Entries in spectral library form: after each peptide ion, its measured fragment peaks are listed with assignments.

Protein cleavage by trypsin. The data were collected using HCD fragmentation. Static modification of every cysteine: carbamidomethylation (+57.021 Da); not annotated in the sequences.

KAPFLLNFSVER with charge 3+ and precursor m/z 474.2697
m/z 110.072 (25)
m/z 120.081 (92) [imm(F)]
m/z 123.042 (5)
m/z 129.103 (30)
m/z 130.065 (3)
m/z 130.087 (14)
m/z 136.076 (11)
m/z 141.103 (4)
m/z 143.118 (21)
m/z 147.113 (14)
m/z 158.093 (4) [y1-NH3]
m/z 159.092 (4)
m/z 166.061 (5)
m/z 169.086 (4)
m/z 171.113 (12)
m/z 175.087 (12)
m/z 175.119 (78) [y1]
m/z 181.084 (4)
m/z 183.113 (4) [b2-NH3]
m/z 191.118 (3)
m/z 197.079 (4)
m/z 200.139 (23) [b2]
m/z 201.124 (5)
m/z 207.113 (5)
m/z 209.141 (3)
m/z 211.144 (4)
m/z 215.037 (100)
m/z 217.133 (5)
m/z 228.135 (7)
m/z 235.119 (45)
m/z 245.129 (22)
m/z 260.197 (6)
m/z 304.161 (7) [y2]
m/z 322.187 (5)
m/z 328.187 (5)
m/z 334.155 (4)
m/z 358.213 (24) [int(PFL)]
m/z 403.231 (20) [y3]
m/z 426.752 (11)
m/z 427.233 (4) [b4-NH3]
m/z 429.251 (4) [int(APFL)]
m/z 444.261 (10) [b4]
m/z 444.294 (19)
m/z 457.260 (4)
m/z 471.296 (4) [int(PFLL)]
m/z 490.263 (30) [y4]
m/z 529.351 (4) [a5]
m/z 540.318 (4) [b5-NH3]
m/z 557.346 (16) [b5]
m/z 609.384 (14)
m/z 616.368 (7)
m/z 630.374 (17)
m/z 637.331 (19) [y5]
m/z 715.436 (20)
m/z 722.470 (7)
m/z 730.243 (4)
m/z 734.349 (17) [y6-NH3]
m/z 751.371 (23) [y6]
m/z 777.439 (20)
m/z 784.469 (4) [b7]
m/z 852.497 (6)
ID confidence: 0.99

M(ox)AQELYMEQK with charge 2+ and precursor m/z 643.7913
m/z 101.071 (21) [imm(Q)]
m/z 102.055 (7) [imm(E)]
m/z 110.072 (24)
m/z 120.081 (29)
m/z 127.087 (23)
m/z 129.103 (67) [y1-H2O]
m/z 130.087 (28) [y1-NH3]
m/z 136.076 (51) [imm(Y)]
m/z 147.113 (43) [y1]
m/z 155.081 (8) [b2-CH4SO]
m/z 158.093 (19)
m/z 159.092 (22)
m/z 171.113 (6)
m/z 173.128 (7)
m/z 175.119 (67)
m/z 191.085 (64) [a2]
m/z 192.101 (9)
m/z 201.124 (35)
m/z 213.473 (43)
m/z 213.486 (100)
m/z 214.118 (16)
m/z 219.080 (26) [b2]
m/z 226.119 (18)
m/z 237.123 (7)
m/z 238.082 (7)
m/z 240.134 (18)
m/z 257.161 (8) [y2-H2O]
m/z 258.109 (22)
m/z 258.145 (33) [y2-NH3]
m/z 267.116 (7)
m/z 267.149 (6)
m/z 275.171 (24) [y2]
m/z 283.140 (24) [b3-CH4SO]
m/z 299.171 (7)
m/z 304.129 (36)
m/z 305.161 (38)
m/z 322.140 (18)
m/z 347.138 (22) [b3]
m/z 369.177 (7)
m/z 386.203 (20) [y3-H2O]
m/z 389.148 (7) [int(MEQ)]
m/z 404.212 (7) [y3]
m/z 452.227 (8)
m/z 517.229 (7)
m/z 530.293 (6)
m/z 535.258 (30) [y4]
m/z 572.314 (15)
m/z 585.359 (9)
m/z 613.309 (6)
m/z 625.308 (21)
m/z 626.298 (9)
m/z 659.350 (27)
m/z 673.329 (15)
m/z 698.319 (37) [y5]
m/z 740.357 (15)
m/z 758.415 (8)
m/z 765.366 (7)
m/z 811.401 (22) [y6]
m/z 913.433 (6)
m/z 940.442 (21) [y7]
m/z 959.475 (7)
m/z 1051.473 (7) [y8-NH3]
m/z 1073.519 (17)
m/z 1149.525 (7)
ID confidence: 0.99

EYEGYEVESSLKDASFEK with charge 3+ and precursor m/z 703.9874
m/z 101.071 (8)
m/z 102.056 (29) [a1]
m/z 120.081 (18) [imm(F)]
m/z 129.102 (22) [y1-H2O]
m/z 130.087 (11) [y1-NH3]
m/z 136.076 (99) [imm(Y)]
m/z 147.113 (21) [y1]
m/z 175.119 (16)
m/z 183.113 (8) [int(SL-H2O)]
m/z 187.072 (14) [int(EG)]
m/z 193.097 (40) [int(GY-CO)]
m/z 201.123 (21) [int(SL)]
m/z 202.086 (12)
m/z 211.108 (6) [int(EV-H2O)]
m/z 221.092 (32) [int(GY)]
m/z 229.119 (15) [int(EV)]
m/z 247.108 (100)
m/z 249.091 (17)
m/z 258.144 (9) [y2-H2O]
m/z 265.118 (80) [a2]
m/z 275.103 (36) [b2-H2O]
m/z 276.156 (9) [y2]
m/z 293.113 (33) [b2]
m/z 304.130 (8)
m/z 332.124 (7) [int(YEG-H2O)]
m/z 350.135 (28) [int(YEG)]
m/z 377.149 (20)
m/z 404.146 (13) [b3-H2O]
m/z 423.224 (7) [y3]
m/z 461.167 (25) [b4-H2O]
m/z 479.178 (7) [b4]
m/z 490.234 (14)
m/z 510.258 (10) [y4]
m/z 556.284 (9) [y10++]
m/z 581.293 (17) [y5]
m/z 585.336 (7)
m/z 620.807 (13) [y11++]
m/z 640.341 (26)
m/z 670.341 (20) [y12++]
m/z 684.403 (6)
m/z 696.321 (19) [y6]
m/z 725.857 (13) [y13-H2O++]
m/z 734.861 (19) [y13++]
m/z 753.425 (15)
m/z 754.428 (20)
m/z 816.395 (9) [y14++]
m/z 817.424 (20)
m/z 818.428 (21)
m/z 824.416 (17) [y7]
m/z 844.906 (16) [y15++]
m/z 852.492 (11)
m/z 853.499 (15)
m/z 916.495 (8)
m/z 917.497 (18)
m/z 937.503 (10) [y8]
m/z 966.581 (7)
m/z 1024.531 (17) [y9]
m/z 1030.578 (13)
m/z 1093.552 (6) [y10-H2O]
m/z 1094.640 (7)
m/z 1111.565 (28) [y10]
m/z 1222.593 (8) [y11-H2O]
m/z 1240.606 (24) [y11]
m/z 1339.676 (12) [y12]
ID confidence: 0.99